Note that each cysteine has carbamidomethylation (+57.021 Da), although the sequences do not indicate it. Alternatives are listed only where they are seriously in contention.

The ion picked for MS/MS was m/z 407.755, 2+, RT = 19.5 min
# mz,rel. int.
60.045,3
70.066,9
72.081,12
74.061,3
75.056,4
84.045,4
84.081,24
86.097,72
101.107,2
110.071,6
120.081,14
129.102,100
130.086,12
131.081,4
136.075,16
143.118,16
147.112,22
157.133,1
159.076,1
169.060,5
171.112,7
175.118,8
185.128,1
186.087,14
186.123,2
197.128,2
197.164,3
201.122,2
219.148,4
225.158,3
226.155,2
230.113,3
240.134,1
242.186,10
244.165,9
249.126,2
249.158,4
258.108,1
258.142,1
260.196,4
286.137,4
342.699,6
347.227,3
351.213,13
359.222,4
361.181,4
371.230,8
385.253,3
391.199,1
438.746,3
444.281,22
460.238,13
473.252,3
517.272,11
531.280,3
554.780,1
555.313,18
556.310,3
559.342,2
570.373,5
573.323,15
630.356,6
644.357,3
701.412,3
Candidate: LKEPSLK
Est. probability: 0.98
Modified residues: none
Calculated mass: 813.4960 Da
Matched intensity: 62%
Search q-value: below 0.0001
Stretches of unproven order: none
Fragment matches: [(147.11, "y1"), (260.20, "y2"), (347.23, "y3"), (444.28, "y4"), (573.32, "y5"), (701.41, "y6"), (351.21, "y6^2+"), (242.19, "b2"), (371.23, "b3"), (555.31, "b5"), (129.10, "y1-H2O"), (130.09, "y1-NH3"), (342.70, "y6-NH3^2+"), (225.16, "b2-NH3"), (60.05, "imm. S"), (70.07, "imm. P"), (84.05, "imm. E-H2O"), (84.08, "imm. K-NH3"), (86.10, "imm. L/I"), (101.11, "imm. K")]

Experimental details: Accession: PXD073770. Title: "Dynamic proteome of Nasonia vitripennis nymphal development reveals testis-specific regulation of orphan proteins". The sample was sourced from Nasonia vitripennis. Peptides were produced with trypsin as the protease. Source instrument: Q Exactive HF.